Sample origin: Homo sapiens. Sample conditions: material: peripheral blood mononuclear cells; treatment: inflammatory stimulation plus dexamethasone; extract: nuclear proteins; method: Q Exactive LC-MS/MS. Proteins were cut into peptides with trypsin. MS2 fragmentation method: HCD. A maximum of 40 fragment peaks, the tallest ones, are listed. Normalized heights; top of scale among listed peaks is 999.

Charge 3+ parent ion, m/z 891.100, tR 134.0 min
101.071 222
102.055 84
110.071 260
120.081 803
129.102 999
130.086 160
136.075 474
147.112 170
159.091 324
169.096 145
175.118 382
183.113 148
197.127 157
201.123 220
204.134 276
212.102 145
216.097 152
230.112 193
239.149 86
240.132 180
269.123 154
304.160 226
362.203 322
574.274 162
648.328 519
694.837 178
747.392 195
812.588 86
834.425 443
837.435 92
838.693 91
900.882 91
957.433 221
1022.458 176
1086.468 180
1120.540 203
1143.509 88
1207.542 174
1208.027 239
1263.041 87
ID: DKNFQWANTGAAVFGTQSVGTQSAGK isolated at M+1, less likely; alternatively DKNFQWAN[+0.9840]TGAAVFGTQSVGTQSAGK, less likely; alternatively DKN[+0.9840]FQWANTGAAVFGTQSVGTQSAGK, less likely; alternatively DKNFQ[+0.9840]WANTGAAVFGTQSVGTQSAGK, less likely
Peak labels, assuming the first:
m/z 101.07: immonium Q
m/z 120.08: immonium F
m/z 129.10: y(1)-H2O+
m/z 130.09: y(1)-NH3+
m/z 147.11: y(1)+
m/z 159.09: immonium W
m/z 204.13: y(2)+
m/z 212.10: int(TGA-H2O)
m/z 216.10: int(SAG)
m/z 230.11: int(TGA)
m/z 362.20: y(4)+
m/z 574.27: y(6)-NH3+
m/z 648.33: y(7)+
m/z 747.39: y(8)+
m/z 834.43: y(9)+
m/z 1120.54: y(12)+